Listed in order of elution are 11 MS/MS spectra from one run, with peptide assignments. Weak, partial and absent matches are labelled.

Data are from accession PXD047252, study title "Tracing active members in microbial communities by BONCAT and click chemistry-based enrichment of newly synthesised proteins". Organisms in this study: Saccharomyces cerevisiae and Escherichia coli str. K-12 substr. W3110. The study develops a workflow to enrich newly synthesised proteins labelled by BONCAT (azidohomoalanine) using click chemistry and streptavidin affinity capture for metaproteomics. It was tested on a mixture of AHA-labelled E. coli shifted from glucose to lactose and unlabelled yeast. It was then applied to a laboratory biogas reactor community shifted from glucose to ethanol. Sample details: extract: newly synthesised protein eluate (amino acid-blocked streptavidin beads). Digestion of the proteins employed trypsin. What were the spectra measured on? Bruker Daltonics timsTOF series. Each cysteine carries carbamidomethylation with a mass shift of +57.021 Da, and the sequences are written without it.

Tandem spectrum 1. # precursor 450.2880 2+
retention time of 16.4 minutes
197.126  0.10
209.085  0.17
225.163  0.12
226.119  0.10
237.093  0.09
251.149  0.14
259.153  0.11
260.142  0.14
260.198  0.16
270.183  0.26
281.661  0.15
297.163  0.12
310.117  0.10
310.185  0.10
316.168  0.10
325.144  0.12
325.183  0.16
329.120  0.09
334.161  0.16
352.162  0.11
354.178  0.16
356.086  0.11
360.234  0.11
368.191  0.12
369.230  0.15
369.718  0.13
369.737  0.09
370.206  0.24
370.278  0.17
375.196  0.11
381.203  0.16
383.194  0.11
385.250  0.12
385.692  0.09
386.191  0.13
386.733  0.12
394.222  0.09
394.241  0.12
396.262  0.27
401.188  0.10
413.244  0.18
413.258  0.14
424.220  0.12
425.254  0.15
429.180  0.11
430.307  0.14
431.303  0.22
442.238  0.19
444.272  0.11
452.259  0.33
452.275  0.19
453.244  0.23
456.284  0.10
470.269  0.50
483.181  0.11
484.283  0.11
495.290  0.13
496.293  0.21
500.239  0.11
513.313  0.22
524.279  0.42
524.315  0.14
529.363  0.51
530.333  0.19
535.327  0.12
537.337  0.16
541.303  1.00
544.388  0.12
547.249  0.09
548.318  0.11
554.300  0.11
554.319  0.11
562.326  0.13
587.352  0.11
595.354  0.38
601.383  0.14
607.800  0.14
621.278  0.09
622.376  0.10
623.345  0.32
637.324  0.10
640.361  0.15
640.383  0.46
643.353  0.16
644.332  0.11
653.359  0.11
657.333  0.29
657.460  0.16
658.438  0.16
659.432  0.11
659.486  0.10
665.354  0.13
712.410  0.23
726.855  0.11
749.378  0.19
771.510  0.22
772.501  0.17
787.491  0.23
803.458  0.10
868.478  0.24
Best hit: GANKVAVIK 99%
Calculated monoisotopic mass: 898.5600 Da
Intensity explained: 32%
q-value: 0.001
Taxon: Escherichia coli
Fragment ions: b6 = 541.30; y5 = 529.36; b5 = 470.27; b7 = 640.38; b6-17 = 524.28; b5-18 = 452.26; b7-17 = 623.35; VAV internal = 270.18; b5-17 = 453.24; a6 = 513.31; y7 = 771.51; b4-17 = 354.18; y6 = 657.46; y2 = 260.20; y8-17(2+) = 413.26; y4 = 430.31; b7-18 = 622.38

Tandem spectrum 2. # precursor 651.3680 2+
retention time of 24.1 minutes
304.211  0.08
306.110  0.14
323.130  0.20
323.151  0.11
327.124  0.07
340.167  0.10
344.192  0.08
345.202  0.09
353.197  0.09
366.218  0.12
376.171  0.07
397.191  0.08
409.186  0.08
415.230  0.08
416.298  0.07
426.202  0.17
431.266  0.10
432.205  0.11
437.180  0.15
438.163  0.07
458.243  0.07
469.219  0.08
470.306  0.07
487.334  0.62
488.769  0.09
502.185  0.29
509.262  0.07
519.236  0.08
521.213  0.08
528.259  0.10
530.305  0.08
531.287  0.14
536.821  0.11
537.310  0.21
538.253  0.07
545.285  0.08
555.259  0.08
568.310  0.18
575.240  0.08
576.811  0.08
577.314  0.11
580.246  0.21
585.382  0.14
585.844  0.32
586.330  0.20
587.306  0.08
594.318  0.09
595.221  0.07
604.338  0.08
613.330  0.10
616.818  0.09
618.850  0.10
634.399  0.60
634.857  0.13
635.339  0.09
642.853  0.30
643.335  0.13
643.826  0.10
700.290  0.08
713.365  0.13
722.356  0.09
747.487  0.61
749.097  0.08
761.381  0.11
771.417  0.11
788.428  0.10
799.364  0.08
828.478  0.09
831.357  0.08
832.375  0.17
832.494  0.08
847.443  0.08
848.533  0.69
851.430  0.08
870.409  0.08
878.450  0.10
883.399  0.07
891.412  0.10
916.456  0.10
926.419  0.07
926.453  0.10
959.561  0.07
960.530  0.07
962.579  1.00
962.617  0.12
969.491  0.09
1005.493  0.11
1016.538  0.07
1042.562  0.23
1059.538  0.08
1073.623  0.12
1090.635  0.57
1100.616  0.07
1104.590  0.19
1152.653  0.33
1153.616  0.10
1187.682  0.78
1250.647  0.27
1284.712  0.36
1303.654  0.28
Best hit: NPQNTLFAIKR 99%
Calculated monoisotopic mass: 1300.7252 Da
Intensity explained: 39%
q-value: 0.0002
Taxon: Escherichia coli
Fragment ions: y8 = 962.58; y10 = 1187.68; y7 = 848.53; y4 = 487.33; y6 = 747.49; y5 = 634.40; y9 = 1090.64; parent-17(2+) = 642.85; y9-17(2+) = 537.31; b3-17 = 323.13; b4-17 = 437.18; y9-17 = 1073.62; y9-18(2+) = 536.82; b5 = 555.26; y3 = 416.30; y4-17 = 470.31

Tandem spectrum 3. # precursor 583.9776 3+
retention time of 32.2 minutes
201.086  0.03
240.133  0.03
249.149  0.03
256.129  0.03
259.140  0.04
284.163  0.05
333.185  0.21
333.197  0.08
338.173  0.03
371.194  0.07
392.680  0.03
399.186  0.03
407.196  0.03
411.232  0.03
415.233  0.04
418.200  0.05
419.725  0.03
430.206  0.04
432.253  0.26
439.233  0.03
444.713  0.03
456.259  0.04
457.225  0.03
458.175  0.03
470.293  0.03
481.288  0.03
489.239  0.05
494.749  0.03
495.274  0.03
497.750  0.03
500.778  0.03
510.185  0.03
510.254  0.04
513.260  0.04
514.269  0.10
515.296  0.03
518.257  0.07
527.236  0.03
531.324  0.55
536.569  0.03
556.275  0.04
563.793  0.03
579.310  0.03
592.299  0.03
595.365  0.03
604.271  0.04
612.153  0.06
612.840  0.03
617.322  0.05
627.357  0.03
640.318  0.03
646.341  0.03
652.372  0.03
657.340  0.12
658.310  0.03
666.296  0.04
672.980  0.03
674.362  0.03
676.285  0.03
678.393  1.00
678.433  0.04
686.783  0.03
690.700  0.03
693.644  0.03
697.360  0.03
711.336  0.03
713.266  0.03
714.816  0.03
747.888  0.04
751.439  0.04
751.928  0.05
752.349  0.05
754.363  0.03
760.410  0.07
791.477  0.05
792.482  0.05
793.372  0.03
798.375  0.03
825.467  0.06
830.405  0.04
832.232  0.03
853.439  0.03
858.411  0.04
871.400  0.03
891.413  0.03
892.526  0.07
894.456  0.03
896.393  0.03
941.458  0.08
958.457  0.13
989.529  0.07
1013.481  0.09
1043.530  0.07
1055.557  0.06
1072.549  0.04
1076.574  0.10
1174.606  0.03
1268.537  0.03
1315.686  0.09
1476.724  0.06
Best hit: QKQAAFSD(-h2o)TIFVVGTR 75%; or QKQAAFS(-h2o)DTIFVVGTR 5%; or QKQAAFSDT(-h2o)IFVVGTR 5%
Taxon: Escherichia coli
Fragment ions (top candidate): y6 = 678.39; y5 = 531.32; y4 = 432.25; y3 = 333.19; b6-17 = 657.34; y10 = 1076.57; y8 = 892.53; y7 isotope = 792.48; y7 = 791.48; y2-17 = 259.14; y4-17 = 415.23; b4 = 456.26; b8 = 858.41; b10 = 1072.55; SD(-h2o)TI internal = 399.19; y9(2+) = 495.27; b2-17 = 240.13; b6 = 674.36; b4-17 = 439.23

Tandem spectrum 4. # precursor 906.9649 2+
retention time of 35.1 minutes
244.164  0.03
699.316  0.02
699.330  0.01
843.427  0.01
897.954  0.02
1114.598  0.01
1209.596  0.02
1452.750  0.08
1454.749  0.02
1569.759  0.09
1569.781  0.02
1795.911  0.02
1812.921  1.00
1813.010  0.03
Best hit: no confident match

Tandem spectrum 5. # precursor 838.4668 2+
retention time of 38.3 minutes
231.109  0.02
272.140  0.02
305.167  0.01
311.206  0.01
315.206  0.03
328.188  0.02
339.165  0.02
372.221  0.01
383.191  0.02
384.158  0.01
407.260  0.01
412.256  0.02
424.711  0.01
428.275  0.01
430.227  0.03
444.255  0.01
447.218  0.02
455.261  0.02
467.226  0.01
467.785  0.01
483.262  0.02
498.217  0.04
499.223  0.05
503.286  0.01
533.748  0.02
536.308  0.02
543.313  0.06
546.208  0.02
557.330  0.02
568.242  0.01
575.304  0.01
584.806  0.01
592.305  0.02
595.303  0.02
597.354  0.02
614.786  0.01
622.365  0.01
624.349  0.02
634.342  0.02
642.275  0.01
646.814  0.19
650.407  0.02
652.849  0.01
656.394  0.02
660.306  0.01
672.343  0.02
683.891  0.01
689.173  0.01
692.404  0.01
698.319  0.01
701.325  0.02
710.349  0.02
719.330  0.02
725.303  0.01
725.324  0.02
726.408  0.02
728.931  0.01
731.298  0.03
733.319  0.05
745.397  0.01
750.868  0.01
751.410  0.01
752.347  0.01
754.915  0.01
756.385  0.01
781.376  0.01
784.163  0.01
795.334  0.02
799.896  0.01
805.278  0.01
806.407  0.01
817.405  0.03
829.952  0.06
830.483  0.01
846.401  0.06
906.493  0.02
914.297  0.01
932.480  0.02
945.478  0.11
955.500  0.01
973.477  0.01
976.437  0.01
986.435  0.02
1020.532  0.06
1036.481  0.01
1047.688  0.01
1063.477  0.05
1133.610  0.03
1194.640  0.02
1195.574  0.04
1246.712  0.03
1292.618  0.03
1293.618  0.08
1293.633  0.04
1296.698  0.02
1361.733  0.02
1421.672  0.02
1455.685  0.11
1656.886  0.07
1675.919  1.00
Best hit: SKVDLLNQEIEFLK 75%
Fragment ions: parent = 1675.92; b5 = 543.31; y8 = 1020.53; parent-17(2+) = 829.95; y9 = 1133.61; b3 = 315.21; b4 = 430.23; y10 = 1246.71; y4 = 536.31; b6 = 656.39; y7 = 906.49; y11 = 1361.73; y3 = 407.26

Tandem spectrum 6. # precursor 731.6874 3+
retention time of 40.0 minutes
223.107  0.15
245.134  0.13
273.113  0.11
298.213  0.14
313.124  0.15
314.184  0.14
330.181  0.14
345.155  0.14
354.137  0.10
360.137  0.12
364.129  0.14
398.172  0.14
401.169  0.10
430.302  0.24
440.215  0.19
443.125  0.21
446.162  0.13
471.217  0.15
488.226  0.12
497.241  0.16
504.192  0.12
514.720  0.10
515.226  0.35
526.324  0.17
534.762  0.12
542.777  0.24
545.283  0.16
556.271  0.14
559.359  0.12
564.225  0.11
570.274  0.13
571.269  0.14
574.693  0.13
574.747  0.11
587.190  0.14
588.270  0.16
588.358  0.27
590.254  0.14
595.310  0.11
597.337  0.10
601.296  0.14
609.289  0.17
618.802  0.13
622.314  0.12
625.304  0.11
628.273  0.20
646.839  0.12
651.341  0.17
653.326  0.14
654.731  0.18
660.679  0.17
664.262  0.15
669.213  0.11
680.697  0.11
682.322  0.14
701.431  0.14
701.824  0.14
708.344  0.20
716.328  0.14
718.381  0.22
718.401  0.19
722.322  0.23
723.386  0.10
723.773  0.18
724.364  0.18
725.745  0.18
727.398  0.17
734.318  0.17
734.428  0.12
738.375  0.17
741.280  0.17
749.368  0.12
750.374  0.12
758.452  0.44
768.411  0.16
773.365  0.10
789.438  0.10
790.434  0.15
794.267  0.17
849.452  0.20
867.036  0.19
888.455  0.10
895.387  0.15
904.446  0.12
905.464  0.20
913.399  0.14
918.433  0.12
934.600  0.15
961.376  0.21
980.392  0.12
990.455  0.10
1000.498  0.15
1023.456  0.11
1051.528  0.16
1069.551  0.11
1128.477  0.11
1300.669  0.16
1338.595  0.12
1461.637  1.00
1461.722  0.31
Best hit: GGNIETVAIDGDFDACQALVK 90%
Calculated monoisotopic mass: 2192.0419 Da
Intensity explained: 9%
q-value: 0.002
Taxon: Escherichia coli
Fragment ions: y4 = 430.30; y6 = 718.40; b8-18 = 724.36; y9 = 1051.53; b5 = 471.22; b7-18 = 653.33; y12 = 1338.60; y8 = 904.45; y7 = 789.44

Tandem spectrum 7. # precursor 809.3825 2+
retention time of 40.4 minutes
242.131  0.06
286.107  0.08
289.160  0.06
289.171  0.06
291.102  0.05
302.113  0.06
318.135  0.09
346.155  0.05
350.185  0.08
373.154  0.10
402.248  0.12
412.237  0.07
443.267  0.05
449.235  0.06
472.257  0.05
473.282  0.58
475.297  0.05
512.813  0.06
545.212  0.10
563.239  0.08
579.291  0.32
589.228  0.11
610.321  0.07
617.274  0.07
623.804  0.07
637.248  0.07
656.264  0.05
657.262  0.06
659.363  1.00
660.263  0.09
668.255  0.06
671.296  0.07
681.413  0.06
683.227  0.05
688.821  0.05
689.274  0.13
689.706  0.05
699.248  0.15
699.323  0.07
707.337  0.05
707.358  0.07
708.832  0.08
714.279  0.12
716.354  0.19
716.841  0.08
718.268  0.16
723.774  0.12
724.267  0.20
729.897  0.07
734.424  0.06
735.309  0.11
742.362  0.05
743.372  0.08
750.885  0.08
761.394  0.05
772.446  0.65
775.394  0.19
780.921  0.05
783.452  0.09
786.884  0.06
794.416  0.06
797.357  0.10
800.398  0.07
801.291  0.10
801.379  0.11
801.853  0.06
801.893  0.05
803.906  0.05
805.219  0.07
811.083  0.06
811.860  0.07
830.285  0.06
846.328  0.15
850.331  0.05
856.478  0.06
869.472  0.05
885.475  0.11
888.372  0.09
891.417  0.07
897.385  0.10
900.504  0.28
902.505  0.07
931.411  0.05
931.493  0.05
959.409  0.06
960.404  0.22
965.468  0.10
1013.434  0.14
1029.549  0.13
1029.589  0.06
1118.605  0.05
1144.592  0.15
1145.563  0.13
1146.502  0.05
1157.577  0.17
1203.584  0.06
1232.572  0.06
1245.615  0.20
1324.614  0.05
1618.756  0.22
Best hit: ADWTDEQIWALNR 99%
Calculated monoisotopic mass: 1616.7583 Da
Intensity explained: 37%
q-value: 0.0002
Taxon: Escherichia coli
Fragment ions: y5 = 659.36; y6 = 772.45; y4 = 473.28; y7 = 900.50; y10 = 1245.62; y11(2+) = 716.35; b6 = 718.27; y9 = 1144.59; b7 = 846.33; y8 = 1029.55; y3 = 402.25; b5 = 589.23; b3 = 373.15; y11-18(2+) = 707.36; b8 = 959.41; y2 = 289.16; a8 = 931.41

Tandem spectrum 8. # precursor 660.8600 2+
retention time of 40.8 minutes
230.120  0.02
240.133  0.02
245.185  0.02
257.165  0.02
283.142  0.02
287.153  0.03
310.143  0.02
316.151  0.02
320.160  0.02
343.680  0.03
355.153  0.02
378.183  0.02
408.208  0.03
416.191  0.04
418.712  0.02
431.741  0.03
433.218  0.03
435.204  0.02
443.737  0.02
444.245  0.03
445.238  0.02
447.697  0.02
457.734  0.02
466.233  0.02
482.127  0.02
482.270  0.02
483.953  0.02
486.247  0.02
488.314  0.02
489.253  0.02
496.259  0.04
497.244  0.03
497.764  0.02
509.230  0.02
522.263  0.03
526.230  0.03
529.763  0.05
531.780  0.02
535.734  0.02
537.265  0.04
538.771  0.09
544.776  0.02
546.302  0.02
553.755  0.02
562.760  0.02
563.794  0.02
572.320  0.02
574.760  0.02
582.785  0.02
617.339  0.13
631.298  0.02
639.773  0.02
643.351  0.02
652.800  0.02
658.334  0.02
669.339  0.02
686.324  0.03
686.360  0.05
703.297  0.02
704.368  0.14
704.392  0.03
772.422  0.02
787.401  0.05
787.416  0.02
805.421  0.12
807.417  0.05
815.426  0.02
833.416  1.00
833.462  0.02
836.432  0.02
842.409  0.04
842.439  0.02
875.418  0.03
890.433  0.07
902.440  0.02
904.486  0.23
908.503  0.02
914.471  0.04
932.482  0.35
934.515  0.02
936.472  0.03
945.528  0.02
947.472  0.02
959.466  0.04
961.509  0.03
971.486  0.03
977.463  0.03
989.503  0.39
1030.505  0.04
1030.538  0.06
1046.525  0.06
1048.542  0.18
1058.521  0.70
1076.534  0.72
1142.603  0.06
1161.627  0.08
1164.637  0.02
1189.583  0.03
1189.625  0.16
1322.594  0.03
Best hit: FRELASEVGSLL 99%
Calculated monoisotopic mass: 1319.7085 Da
Intensity explained: 71%
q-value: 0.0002
Taxon: Escherichia coli
Fragment ions: b7 = 833.42; b10 = 1076.53; b10-18 = 1058.52; b9 = 989.50; b8 = 932.48; a8 = 904.49; a10 = 1048.54; b11 = 1189.63; b6 = 704.37; b5 = 617.34; a7 = 805.42; b10(2+) = 538.77; a11 = 1161.63; b6-18 = 686.36; b10-18(2+) = 529.76; b8-18 = 914.47; b3-17 = 416.19; b2-17 = 287.15; b6-18(2+) = 343.68; b7-18(2+) = 408.21; b9-18 = 971.49; a9 = 961.51; b3 = 433.22; b8-18(2+) = 457.73; y2 = 245.19; b9-18(2+) = 486.25; b4 = 546.30; SEV internal = 316.15

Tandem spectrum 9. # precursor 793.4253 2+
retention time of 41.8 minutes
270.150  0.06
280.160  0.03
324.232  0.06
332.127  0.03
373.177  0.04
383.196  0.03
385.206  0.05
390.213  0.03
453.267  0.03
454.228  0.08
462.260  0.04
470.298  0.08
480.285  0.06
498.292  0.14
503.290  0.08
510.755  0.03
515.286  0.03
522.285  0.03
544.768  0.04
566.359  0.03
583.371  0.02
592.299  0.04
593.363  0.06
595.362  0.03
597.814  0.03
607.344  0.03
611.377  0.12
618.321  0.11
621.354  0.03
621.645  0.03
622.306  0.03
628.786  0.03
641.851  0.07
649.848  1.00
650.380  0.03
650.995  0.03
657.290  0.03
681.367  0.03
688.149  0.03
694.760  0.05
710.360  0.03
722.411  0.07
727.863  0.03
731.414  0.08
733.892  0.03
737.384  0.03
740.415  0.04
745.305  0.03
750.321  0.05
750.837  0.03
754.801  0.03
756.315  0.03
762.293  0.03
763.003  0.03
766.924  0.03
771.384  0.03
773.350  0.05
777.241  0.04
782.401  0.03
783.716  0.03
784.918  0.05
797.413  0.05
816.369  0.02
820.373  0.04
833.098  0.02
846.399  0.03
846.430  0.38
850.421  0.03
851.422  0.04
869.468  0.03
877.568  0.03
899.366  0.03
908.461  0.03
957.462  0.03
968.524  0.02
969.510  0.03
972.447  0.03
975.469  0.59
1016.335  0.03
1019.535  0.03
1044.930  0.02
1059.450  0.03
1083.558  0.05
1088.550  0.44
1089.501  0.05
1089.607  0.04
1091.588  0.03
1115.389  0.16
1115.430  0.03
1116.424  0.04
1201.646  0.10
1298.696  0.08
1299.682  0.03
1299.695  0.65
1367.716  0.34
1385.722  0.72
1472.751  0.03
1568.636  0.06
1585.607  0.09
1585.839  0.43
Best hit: ISSPLLEDIDLSGAR 99%
Calculated monoisotopic mass: 1584.8359 Da
Intensity explained: 63%
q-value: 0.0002
Taxon: Escherichia coli
Fragment ions: y12(2+) = 649.85; y13 = 1385.72; y9 = 975.47; y10 = 1088.55; parent = 1585.84; y8 = 846.43; y13-18 = 1367.72; b5 = 498.29; b6 = 611.38; y6 = 618.32; y11 = 1201.65; y5 = 503.29; y12 = 1298.70; a5 = 470.30; y7 = 731.41; b7-18 = 722.41; b3-18 = 270.15; b5-18 = 480.29; b6-18 = 593.36; b10 = 1083.56; parent-17(2+) = 784.92; b4 = 385.21; y4-17 = 373.18; b7 = 740.42; y14 = 1472.75; y4 = 390.21; y9-18 = 957.46; PLLE internal = 453.27; b9 = 968.52

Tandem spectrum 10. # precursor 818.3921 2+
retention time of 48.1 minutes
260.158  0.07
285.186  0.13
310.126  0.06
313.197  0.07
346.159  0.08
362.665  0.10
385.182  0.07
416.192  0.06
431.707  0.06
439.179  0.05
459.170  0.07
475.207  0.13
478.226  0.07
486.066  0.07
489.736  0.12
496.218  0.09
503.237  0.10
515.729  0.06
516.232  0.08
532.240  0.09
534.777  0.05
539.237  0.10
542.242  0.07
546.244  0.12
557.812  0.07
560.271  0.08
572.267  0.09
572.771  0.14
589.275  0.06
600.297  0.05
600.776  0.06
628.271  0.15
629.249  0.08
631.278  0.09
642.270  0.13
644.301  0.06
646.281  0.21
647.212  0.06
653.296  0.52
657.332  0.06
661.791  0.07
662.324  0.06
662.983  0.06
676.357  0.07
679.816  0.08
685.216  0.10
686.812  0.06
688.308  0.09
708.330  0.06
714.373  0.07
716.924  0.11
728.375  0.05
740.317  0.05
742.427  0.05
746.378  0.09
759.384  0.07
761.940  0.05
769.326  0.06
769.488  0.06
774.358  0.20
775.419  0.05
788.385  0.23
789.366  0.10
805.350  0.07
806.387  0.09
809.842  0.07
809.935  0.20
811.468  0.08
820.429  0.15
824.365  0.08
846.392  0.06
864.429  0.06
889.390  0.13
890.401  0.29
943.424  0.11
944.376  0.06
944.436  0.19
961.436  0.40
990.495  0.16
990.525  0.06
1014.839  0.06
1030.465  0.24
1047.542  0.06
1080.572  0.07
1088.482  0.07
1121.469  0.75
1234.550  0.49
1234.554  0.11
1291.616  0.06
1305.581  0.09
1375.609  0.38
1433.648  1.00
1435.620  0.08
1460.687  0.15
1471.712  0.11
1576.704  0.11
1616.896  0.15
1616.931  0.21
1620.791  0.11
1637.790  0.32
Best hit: TAGSSGANPFACIAAGIA 99%
Calculated monoisotopic mass: 1634.7723 Da
Intensity explained: 28%
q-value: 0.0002
Taxon: Escherichia coli
Fragment ions: b16 = 1433.65; b12 = 1121.47; b11 = 961.44; b10 = 890.40; b8 = 646.28; y10 = 990.50; b8-18 = 628.27; b13 = 1234.55; b11-18 = 943.42; b7 = 532.24; y8 = 746.38; b14 = 1305.58; b8-17 = 629.25; y3 = 260.16

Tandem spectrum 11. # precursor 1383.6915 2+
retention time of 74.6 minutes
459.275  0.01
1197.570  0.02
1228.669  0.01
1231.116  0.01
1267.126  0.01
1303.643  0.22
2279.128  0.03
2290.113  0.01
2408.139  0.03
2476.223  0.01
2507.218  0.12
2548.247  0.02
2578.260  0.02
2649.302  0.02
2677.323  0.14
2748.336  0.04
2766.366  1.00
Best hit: FAGIDVFDIEVDELDPDKFIEVVAA 90%
Calculated monoisotopic mass: 2765.3687 Da
Intensity explained: 90%
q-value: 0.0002
Taxon: Escherichia coli
Fragment ions: parent = 2766.37; b23(2+) = 1303.64; b24 = 2677.32; b22 = 2507.22; b21 = 2408.14; b20 = 2279.13; y23 = 2548.25